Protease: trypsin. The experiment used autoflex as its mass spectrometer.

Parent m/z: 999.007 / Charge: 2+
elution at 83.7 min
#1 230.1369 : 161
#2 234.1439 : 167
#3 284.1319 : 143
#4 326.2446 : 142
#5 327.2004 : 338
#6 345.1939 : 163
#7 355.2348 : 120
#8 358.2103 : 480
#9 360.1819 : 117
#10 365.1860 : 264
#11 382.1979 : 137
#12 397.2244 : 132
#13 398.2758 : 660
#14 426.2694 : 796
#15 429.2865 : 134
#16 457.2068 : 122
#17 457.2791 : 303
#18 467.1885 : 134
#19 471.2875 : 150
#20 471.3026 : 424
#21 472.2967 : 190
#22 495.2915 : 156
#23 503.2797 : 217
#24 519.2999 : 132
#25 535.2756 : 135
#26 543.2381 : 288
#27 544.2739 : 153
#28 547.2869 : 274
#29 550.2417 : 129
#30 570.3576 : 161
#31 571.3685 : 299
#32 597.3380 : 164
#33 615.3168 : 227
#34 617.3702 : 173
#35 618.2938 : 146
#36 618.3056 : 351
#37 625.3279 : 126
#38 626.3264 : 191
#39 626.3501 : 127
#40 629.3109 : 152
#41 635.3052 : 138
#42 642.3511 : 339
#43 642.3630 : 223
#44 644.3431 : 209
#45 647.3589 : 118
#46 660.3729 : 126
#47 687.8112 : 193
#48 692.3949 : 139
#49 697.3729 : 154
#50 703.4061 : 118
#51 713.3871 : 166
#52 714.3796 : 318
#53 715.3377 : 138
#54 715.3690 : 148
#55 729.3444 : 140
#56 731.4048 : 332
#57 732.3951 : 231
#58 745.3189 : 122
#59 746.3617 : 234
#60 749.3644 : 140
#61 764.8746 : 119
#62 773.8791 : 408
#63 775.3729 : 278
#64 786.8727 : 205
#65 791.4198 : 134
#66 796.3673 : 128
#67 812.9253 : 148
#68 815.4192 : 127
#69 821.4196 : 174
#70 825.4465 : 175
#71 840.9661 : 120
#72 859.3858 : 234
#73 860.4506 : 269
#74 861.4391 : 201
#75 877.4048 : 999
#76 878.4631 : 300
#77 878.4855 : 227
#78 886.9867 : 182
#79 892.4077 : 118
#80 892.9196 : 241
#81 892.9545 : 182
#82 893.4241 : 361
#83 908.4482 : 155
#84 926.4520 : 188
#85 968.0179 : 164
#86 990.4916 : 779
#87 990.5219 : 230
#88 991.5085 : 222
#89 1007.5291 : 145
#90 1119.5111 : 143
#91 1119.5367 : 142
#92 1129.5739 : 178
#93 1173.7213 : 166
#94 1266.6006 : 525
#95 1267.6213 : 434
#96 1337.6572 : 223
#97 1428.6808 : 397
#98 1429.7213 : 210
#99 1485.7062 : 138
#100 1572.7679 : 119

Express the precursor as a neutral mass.
First m/z − 1.00728, then × 2: 1995.999 Da.

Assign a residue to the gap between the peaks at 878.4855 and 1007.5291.
The spacing comes out at 129.0436. That corresponds to glutamate (E), residue mass 129.0426.

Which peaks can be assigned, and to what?
y8: 877.40
b4: 426.27
y9: 990.49
a4: 398.28
y11: 1266.60
y16^2+ isotope: 893.42
y6: 618.31
b3: 327.20
b7: 731.40
b7-NH3: 714.38
b8-H2O: 860.45
y16^2+: 892.92
y7: 746.36
y8-H2O: 859.39
b8: 878.49
b6-H2O: 642.36
y12: 1337.66
y5: 503.28
b8-NH3: 861.44
b7-H2O: 713.39
b5-H2O: 495.29
b9: 1007.53
y10: 1119.54
y7-NH3: 729.34
b6: 660.37
a7: 703.41

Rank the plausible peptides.
VLNVSFAFELMQDGGLEK
Estimated confidence: secure

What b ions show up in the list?
b3, b4, b6, b7, b8 and b9.

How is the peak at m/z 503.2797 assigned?
That peak, m/z 503.2797, is y5: the last 5 residues (GGLEK), charge 1+.